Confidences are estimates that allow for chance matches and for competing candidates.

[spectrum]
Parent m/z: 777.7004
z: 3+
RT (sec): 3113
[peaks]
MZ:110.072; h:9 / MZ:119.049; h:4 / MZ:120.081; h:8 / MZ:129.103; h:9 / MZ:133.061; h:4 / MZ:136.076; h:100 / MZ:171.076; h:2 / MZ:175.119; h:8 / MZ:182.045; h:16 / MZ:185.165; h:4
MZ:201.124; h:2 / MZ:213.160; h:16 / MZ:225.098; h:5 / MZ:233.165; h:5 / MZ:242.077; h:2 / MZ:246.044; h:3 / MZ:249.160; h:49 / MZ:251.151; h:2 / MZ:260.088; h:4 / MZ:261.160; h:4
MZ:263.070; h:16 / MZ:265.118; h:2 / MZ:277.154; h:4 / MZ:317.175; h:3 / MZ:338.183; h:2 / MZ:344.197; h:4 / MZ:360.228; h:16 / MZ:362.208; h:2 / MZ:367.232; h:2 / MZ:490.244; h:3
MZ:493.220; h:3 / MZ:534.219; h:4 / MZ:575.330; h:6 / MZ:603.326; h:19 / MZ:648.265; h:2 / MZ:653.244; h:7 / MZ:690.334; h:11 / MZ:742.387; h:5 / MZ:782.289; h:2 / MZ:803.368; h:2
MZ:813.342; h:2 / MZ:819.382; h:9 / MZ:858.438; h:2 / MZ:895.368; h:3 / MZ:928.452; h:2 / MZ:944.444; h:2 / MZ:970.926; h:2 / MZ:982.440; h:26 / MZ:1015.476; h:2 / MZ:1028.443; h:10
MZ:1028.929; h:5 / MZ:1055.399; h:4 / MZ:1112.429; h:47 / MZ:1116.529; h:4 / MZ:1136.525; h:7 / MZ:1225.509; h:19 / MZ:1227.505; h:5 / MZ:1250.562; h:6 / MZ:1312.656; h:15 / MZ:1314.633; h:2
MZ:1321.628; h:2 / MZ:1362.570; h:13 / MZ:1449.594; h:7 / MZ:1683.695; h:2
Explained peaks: 175.119 y1 +R, 690.334 y6, 819.382 y7 +E, 982.440 y8 +Y, 490.244 b4, 603.326 b5 +L, 858.438 b8 +PGT, 1136.525 b10 +YD, 1250.562 b11 +N, 575.330 a5, 534.219 PGTYD internal, 648.265 PGTYDN internal, 120.081 immonium F, 136.076 immonium Y
First choice: DRFALPGTYDNVYEAQNAMR (90%)
Calculated mass: 2330.0750 Da
Backbone bonds with an ion: 9 of 19
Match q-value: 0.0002
From protein: LOR/SDH bifunctional protein (TPE_0505, S6A2V6)
Residues: 265-284
Precursor neutral mass: 2330.079 Da
Order not shown by the fragments: D1-A4, P6-T8, Y9-D10, A15-M19
Probably mixed in: DM[Oxidation]IWTDDKPVTSADYAYGIR/3 at m/z 778.37, with 263.070 b2, 742.387 y6, 928.452 y8, 1116.529 y10, 1312.656 y12

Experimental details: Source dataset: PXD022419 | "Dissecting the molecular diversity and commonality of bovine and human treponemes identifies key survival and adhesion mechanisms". The sample: organism: Treponema pedis; material: cell pellet. Digested with trypsin. Run on Q Exactive.